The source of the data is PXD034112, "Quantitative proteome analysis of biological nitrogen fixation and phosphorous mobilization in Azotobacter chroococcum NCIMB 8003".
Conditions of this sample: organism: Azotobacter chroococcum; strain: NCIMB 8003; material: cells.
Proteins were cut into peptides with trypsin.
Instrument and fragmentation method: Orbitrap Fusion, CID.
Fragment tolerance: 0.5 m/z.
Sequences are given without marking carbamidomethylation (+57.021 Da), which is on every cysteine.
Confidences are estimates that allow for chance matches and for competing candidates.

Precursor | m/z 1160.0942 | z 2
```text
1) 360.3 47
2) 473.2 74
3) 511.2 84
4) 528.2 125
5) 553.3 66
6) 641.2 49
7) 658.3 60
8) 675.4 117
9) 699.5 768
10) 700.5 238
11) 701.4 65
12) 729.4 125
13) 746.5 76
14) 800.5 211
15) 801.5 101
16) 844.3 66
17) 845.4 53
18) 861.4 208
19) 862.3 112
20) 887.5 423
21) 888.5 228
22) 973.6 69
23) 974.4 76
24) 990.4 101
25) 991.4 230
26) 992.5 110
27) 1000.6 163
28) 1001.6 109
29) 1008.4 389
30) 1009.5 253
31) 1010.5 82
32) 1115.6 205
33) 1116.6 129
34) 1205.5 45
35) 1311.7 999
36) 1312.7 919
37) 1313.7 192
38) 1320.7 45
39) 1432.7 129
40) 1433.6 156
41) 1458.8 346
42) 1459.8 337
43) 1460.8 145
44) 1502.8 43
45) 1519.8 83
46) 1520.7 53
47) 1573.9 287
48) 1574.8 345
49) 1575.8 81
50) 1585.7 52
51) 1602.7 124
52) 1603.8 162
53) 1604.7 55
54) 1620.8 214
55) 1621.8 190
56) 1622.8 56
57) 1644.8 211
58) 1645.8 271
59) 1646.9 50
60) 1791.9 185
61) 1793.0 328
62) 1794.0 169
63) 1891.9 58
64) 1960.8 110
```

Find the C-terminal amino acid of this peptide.
K, that is, lysine.

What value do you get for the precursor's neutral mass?
2318.174 Da, obtained as 2 × (m/z − 1.00728).

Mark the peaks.
  360.3 y3 +NVK
  473.2 y4 +I
  699.5 y6 +PE
  800.5 y7 +T
  887.5 y8 +S
  1000.6 y9 +L
  1115.6 y10 +D
  1311.7 y12 +PV
  1458.8 y13 +F
  1573.9 y14 +D
  1644.8 y15 +A
  1791.9 y16 +F
  528.2 b5
  675.4 b6 +F
  746.5 b7 +A
  861.4 b8 +D
  1008.4 b9 +F
  1432.7 b13
  1519.8 b14 +S
  1620.8 b15 +T
  511.2 b5-NH3
  658.3 b6-NH3
  729.4 b7-NH3
  844.3 b8-NH3
  990.4 b9-H2O
  991.4 b9-NH3
  1502.8 b14-NH3
  1602.7 b15-H2O
  1603.8 b15-NH3
  700.5 y6 isotope
  801.5 y7 isotope
  862.3 b8 isotope
  888.5 y8 isotope
  992.5 b9-NH3 isotope
  1001.6 y9 isotope
  1009.5 b9 isotope
  1116.6 y10 isotope
  1312.7 y12 isotope
  1459.8 y13 isotope
  1520.7 b14 isotope
  1574.8 y14 isotope
  1604.7 b15-NH3 isotope
  1621.8 b15 isotope

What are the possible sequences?
NADQVFADFPVDLSTPEINVK
Conf.: 99%
Other candidates: none found

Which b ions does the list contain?
b5, b6, b7, b8, b9, b13, b14 and b15.

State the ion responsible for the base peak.
What appears at m/z 1311.7 is y12, namely the last 12 residues (PVDLSTPEINVK), charge 1+.

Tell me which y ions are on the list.
y3, y4, y6, y7, y8, y9, y10, y12, y13, y14, y15 and y16.